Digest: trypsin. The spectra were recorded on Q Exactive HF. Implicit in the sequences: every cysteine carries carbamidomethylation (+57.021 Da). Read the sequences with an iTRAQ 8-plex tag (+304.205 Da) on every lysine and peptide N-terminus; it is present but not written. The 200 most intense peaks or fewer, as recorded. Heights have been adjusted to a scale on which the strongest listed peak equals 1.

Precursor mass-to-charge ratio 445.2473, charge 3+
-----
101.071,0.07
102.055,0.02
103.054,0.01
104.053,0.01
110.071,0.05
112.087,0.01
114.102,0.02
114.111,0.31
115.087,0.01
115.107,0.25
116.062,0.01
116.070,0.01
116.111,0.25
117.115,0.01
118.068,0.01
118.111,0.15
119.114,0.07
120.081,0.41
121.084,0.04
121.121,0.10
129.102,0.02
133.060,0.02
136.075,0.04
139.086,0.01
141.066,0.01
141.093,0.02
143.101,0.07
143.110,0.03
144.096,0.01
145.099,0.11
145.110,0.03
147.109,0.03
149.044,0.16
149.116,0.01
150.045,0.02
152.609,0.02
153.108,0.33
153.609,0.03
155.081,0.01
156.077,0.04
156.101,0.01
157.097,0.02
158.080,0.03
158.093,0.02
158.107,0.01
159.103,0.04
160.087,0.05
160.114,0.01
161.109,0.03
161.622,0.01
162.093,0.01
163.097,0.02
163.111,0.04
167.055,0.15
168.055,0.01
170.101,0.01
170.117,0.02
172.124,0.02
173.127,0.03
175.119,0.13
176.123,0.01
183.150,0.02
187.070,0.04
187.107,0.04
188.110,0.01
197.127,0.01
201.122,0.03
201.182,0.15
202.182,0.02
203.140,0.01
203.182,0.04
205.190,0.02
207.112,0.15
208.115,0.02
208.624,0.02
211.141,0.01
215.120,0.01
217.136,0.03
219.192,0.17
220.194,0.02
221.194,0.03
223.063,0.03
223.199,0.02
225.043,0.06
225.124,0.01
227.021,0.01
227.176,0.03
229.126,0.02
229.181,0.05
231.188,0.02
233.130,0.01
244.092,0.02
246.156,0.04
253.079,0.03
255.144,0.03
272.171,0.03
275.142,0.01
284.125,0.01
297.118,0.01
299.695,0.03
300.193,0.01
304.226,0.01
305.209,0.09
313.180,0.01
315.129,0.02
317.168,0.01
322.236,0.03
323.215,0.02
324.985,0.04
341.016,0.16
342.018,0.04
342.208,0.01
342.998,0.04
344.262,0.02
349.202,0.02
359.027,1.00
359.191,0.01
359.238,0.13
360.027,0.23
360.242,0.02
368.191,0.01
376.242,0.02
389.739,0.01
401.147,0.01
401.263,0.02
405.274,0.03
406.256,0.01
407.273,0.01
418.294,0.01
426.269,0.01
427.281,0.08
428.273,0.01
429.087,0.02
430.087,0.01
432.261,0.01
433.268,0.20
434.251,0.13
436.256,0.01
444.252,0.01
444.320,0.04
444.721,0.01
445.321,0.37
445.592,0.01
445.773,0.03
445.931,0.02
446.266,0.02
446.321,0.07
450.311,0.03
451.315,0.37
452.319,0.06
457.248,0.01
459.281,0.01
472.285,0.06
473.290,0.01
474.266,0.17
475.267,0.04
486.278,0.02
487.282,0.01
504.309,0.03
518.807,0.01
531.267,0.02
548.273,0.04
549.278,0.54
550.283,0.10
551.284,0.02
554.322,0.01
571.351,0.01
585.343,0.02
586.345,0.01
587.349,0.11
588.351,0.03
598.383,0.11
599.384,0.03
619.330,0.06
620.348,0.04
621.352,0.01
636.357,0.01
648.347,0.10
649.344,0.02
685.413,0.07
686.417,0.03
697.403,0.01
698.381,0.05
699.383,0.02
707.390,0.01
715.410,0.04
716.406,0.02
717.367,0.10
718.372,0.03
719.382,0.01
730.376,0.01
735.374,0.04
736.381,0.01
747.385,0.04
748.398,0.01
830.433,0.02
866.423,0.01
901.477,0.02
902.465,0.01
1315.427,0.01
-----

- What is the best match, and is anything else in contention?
  QADQLDLAR [firm, 99%]

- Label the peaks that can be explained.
  imm. Q 101.071
imm. R-NH3 112.087
tag reporter 114.102
tag reporter 114.111
tag reporter 115.107
tag reporter 116.111
tag reporter 117.115
tag reporter 118.111
tag reporter 119.114
tag reporter 121.121
y1-NH3 158.093
y1 175.119
y1 isotope 176.123
y2-NH3 229.126
y2 246.156
y3-NH3 342.208
y6-H2O++ 349.202
y3 359.238
y3 isotope 360.242
a1 405.274
b1 433.268
y4 474.266
y4 isotope 475.267
b2 504.309
y5 587.349
y5 isotope 588.351
b3 619.330
y6-H2O 697.403
y6-NH3 698.381
y6-NH3 isotope 699.383
y6 715.410
b4-NH3 730.376
b4 747.385
y7 830.433
y8 901.477

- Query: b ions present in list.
  b1, b2, b3 and b4.

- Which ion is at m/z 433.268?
  For m/z 433.268, the assignment is b1: the first residue (Q), charge 1+.